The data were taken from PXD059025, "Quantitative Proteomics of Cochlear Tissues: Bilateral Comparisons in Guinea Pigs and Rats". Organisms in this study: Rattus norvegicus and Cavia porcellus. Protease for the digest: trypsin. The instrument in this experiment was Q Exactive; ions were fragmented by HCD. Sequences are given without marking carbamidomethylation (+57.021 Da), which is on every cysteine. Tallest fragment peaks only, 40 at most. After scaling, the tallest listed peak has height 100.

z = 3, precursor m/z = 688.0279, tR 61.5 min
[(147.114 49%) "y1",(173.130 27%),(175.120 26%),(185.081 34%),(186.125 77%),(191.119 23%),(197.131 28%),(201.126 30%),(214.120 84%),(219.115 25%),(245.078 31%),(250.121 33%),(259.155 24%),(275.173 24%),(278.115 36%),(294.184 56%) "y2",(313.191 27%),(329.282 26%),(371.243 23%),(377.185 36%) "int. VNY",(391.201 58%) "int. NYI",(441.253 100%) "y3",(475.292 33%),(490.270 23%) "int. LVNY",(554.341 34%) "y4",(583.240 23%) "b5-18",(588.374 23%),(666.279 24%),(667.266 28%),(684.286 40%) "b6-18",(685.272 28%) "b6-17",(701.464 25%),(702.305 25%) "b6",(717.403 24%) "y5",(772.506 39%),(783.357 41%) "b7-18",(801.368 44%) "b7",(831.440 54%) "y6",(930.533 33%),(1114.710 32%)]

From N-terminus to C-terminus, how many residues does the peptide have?
17 residues.

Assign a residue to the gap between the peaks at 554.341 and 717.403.
Peak-to-peak difference 163.062; matches tyrosine (Y), residue mass 163.063.

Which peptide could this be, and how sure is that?
QLDEDTVFALVNYIFFK
Chance of being right: 99%
Other candidates: none close

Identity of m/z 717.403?
What appears at m/z 717.403 is y5, namely the last 5 residues (YIFFK), charge 1+.

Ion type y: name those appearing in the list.
y1, y2, y3, y4, y5 and y6.

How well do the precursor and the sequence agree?
Calc. m/z 688.0226, error +7.7 ppm.